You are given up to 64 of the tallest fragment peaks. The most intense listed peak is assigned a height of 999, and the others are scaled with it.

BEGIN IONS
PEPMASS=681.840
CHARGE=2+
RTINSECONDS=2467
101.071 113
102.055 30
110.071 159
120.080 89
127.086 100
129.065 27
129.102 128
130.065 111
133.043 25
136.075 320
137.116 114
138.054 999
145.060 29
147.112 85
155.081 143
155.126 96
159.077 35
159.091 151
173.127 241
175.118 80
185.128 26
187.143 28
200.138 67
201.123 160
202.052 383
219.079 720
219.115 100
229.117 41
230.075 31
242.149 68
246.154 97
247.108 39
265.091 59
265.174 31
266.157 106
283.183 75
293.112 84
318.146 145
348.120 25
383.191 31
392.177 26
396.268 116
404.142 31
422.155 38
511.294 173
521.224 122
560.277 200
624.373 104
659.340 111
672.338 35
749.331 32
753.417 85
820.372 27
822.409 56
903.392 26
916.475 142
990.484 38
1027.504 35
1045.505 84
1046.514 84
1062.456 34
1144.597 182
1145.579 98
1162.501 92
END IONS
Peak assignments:
* 155.126 = y1 +K[Label:13C(6)15N(2)]
* 283.183 = y2 +Q
* 396.268 = y3 +L
* 511.294 = y4 +D
* 624.373 = y5 +I
* 753.417 = y6 +E
* 916.475 = y7 +Y
* 1144.597 = y9 +VE
* 219.079 = b2 +AM[Oxidation]
* 318.146 = b3 +V
* 137.116 = y1-H2O
* 265.174 = y2-H2O
* 266.157 = y2-NH3
* 1027.504 = y8-H2O
* 155.081 = b2-CH4SO
* 383.191 = b4-CH4SO
* 392.177 = internal VEY
* 404.142 = internal EYE-H2O
* 422.155 = internal EYE
* 521.224 = internal VEYE
* 101.071 = imm. Q
* 102.055 = imm. E
* 136.075 = imm. Y
Proposed sequence: AM[Oxidation]VEYEIDLQK[Label:13C(6)15N(2)]
Conf.: 99%
Molecular formula: C53[13C]6H95N11[15N]2O21S; Theoretical neutral mass: 1361.6628 Da; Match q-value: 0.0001; Stretches of unproven order: A1-M2

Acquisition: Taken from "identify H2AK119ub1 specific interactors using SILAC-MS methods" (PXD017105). Organism: Homo sapiens. Conditions of this sample: strain: HEK293T; material: nuclear extract pull-down; extract: mononucleosome pull-down, in-gel digest; bait: H2AK119ub1 mononucleosome and unmodified H2A mononucleosome mixed. Protein cleavage by trypsin. The peptide ions were fragmented by HCD; the mass spectrometer was Q Exactive.